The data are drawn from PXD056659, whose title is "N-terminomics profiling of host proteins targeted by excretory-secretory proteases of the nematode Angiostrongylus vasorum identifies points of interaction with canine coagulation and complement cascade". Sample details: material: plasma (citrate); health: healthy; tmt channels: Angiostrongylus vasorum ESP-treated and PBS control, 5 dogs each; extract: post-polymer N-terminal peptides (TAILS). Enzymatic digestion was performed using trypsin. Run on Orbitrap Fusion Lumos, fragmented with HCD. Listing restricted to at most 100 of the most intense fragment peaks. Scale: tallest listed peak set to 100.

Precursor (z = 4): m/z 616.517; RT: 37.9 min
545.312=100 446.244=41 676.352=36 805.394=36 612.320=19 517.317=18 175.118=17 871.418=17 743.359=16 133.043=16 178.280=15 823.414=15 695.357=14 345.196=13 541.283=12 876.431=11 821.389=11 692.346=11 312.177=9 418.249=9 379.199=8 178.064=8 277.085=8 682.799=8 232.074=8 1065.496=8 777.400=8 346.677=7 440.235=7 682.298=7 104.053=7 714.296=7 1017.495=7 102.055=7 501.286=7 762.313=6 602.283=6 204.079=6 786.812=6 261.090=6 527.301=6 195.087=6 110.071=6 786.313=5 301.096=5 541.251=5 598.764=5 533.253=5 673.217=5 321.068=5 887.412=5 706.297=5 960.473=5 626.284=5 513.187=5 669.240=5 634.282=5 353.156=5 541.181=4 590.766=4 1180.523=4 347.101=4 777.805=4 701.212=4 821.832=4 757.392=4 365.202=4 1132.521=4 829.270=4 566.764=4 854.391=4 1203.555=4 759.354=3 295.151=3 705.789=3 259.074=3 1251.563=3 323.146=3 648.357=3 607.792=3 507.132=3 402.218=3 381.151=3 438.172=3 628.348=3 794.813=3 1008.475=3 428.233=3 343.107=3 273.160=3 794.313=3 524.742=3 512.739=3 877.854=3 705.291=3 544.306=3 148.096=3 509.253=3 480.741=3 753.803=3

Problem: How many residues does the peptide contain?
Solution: Peptide length = 19 residues.

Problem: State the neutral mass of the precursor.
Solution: The m/z less the proton mass (1.00728), all multiplied by 4, is 2462.039 Da.

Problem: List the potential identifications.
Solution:
* (+229.16)-DTVM(+15.99)EAC(+57.02)C(+57.02)ADGHQMATQHR (very strong, 99%)

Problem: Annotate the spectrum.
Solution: 102.055 -> imm. E | 104.053 -> imm. M | 110.071 -> imm. H | 133.043 -> imm. C(cam) | 175.118 -> y1 | 195.087 -> internal GH | 204.079 -> internal AC(+57.02)-CO | 232.074 -> internal AC(+57.02) | 259.074 -> internal M(+15.99)E-H2O | 277.085 -> internal M(+15.99)E | 295.151 -> y2-NH3 | 312.177 -> y2 | 321.068 -> internal C(+57.02)C(+57.02) | 323.146 -> internal GHQ | 345.196 -> b1 | 347.101 -> internal C(+57.02)AD | 381.151 -> internal ADGH | 418.249 -> a2 | 428.233 -> b2-H2O | 438.172 -> internal DGHQ | 440.235 -> y3 | 446.244 -> b2 | 507.132 -> internal C(+57.02)C(+57.02)AD | 517.317 -> a3 | 524.742 -> y9-NH3^2 | 527.301 -> b3-H2O | 533.253 -> y9^2 | 541.283 -> y4 | 545.312 -> b3 | 590.766 -> y10^2 | 612.320 -> y5 | 626.284 -> y11^2 | 628.348 -> b4-CH4SO | 692.346 -> b4 | 706.297 -> y12^2 | 743.359 -> y6 | 757.392 -> b5-CH4SO | 777.805 -> y13-NH3^2 | 786.313 -> y13^2 | 786.812 -> y13^2 iso1 | 821.389 -> b5 | 821.832 -> y14^2 | 854.391 -> y7-NH3 | 871.418 -> y7 | 1008.475 -> y8 | 1065.496 -> y9 | 1180.523 -> y10 | 1251.563 -> y11